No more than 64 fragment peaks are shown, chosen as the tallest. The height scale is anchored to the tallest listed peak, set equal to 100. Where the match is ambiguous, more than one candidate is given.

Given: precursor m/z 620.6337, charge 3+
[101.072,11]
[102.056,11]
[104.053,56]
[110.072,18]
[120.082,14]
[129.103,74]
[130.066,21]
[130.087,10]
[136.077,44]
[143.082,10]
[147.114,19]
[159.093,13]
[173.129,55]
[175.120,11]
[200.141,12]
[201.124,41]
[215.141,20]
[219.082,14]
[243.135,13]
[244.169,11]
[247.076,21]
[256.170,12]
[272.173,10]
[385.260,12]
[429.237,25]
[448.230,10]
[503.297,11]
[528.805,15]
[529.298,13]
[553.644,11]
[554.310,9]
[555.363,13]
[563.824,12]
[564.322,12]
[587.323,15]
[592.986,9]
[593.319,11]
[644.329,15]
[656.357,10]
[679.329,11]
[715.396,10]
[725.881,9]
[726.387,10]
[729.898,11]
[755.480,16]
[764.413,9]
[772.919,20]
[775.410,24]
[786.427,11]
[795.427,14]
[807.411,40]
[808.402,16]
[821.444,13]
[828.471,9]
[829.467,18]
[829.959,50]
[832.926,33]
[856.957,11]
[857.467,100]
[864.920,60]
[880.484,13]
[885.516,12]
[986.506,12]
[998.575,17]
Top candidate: MDYIRMIEEEQM[Oxidation]KK
Reliability: very likely, 85%
Other contenders: none found
Modifications: oxidation on M12
Molecular formula: C78H130N20O26S3
Calculated monoisotopic mass: 1858.8627 Da
Intensity explained: 36%
Cleavages seen: 6 of 13
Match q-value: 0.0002
From protein: Large ribosomal subunit protein bL19 (rplS, A0A8S0W4Z3)
Protein positions: 1-14
Organism: Acididesulfobacillus acetoxydans
Order not fixed by the main ion series: I4-R5, M6-E8, E9-K13
Explained peaks:
y1 147.114
y6 808.402
y11++ 725.881
y12++ 807.411
y13++ 864.920
b2 247.076
b5 679.329
y1-H2O 129.103
y1-NH3 130.087
y12-CH4SO++ 775.410
y13-CH4SO++ 832.926
a2 219.082
Q immonium 101.072
E immonium 102.056
M immonium 104.053
Y immonium 136.077
y11++ M+1 726.387

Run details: Sample origin: Acididesulfobacillus acetoxydans. The sample: strain: DSM 29876; material: cells; medium: anoxic basal medium with glycerol and yeast extract; time: mid-exponential phase; treatment: sulfate as electron acceptor (20 mM sulfate). Digestion was done with trypsin. The fragmentation method was HCD, and the measurements were made on Orbitrap Exploris 480.